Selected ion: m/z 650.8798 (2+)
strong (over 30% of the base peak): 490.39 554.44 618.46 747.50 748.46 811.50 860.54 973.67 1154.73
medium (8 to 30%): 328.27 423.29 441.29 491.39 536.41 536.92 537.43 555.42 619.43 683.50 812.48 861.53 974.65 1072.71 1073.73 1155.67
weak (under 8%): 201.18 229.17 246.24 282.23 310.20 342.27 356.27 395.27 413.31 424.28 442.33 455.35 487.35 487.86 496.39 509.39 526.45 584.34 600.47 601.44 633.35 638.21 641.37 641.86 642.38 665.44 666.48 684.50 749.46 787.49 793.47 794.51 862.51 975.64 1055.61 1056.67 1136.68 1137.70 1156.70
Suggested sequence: EVVLLEQPFVK (confident)
Modifications: none
Elemental formula: C62H101N13O17
Calculated monoisotopic mass: 1299.7438 Da
Intensity explained: 91%
Bonds covered: 8 of 10
Protein's organism: Bifidobacterium longum
Observed mass: 1299.745 Da
Peak identities: a2 201.18, b2 229.17, y2 246.24, b3-18 310.20, b3 328.27, a4 413.31, b4-18 423.29, b4 441.29, b4 13C 442.33, y8^2 487.35, y4 490.39, y4 13C 491.39, a5 526.45, b5-18 536.41, y9^2 536.92, b5 554.44, b5 13C 555.42, y5-17 601.44, y5 618.46, y5 13C 619.43, prec-18^2 641.86, b6-18 665.44, b6 683.50, b6 13C 684.50, y6 747.50, y6 13C 748.46, b7-18 793.47, b7 811.50, b7 13C 812.48, y7 860.54, y7 13C 861.53, y8 973.67, y8 13C 974.65, b9 1055.61, b9 13C 1056.67, y9 1072.71, y9 13C 1073.73, b10-18 1136.68, b10 1154.73, b10 13C 1155.67

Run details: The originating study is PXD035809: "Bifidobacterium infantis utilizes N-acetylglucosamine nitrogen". The study's record names Bifidobacterium longum subsp. infantis and Bifidobacterium longum subsp. infantis ATCC 15697 = JCM 1222 = DSM 20088. Sample details: strain: ATCC 15697 (UMA 272); material: cells; medium: modified MRS with L-cysteine 0.03% only; time: mid-exponential phase. The digestion used trypsin. For these measurements the instrument was Orbitrap Fusion. Expect fragment mass errors of up to 0.5 m/z.